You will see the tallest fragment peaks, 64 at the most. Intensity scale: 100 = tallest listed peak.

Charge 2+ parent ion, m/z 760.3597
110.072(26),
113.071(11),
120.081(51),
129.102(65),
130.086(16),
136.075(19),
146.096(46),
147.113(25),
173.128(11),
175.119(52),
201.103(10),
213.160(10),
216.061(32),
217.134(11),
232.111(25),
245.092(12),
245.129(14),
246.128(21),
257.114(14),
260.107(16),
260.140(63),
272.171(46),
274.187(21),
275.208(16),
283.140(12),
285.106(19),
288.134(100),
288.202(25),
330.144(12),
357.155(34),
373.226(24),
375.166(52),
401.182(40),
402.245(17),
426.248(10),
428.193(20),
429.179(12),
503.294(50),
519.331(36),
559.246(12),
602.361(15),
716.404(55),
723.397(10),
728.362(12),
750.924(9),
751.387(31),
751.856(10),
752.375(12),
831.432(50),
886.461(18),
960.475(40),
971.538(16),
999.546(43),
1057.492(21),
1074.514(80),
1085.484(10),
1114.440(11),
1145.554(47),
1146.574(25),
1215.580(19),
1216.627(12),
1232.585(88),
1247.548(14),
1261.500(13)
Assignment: (+26.02)-FNSANEDNVTQVR 85%
Precursor error: -0.9 ppm | Intensity explained: 52% | Observed mass: 1518.705 Da
Peak identities:
y1+	175.119
y2+	274.187
y3+	402.245
y4+	503.294
y5+	602.361
y6+	716.404
y7+	831.432
y8+	960.475
y9+	1074.514
y10+	1145.554
y11+	1232.585
b2+	288.134
b3+	375.166
y9-NH3+	1057.492
b3-H2O+	357.155
b4-H2O+	428.193
b4-NH3+	429.179
a1+	146.096
a2+	260.140
immonium F	120.081

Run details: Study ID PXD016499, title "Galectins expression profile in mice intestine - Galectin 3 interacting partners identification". Species sampled: Mus musculus. The sample: strain: C57BL/6; material: jejunum enterocytes. Proteins were proteolysed with trypsin. Fragmentation type: HCD.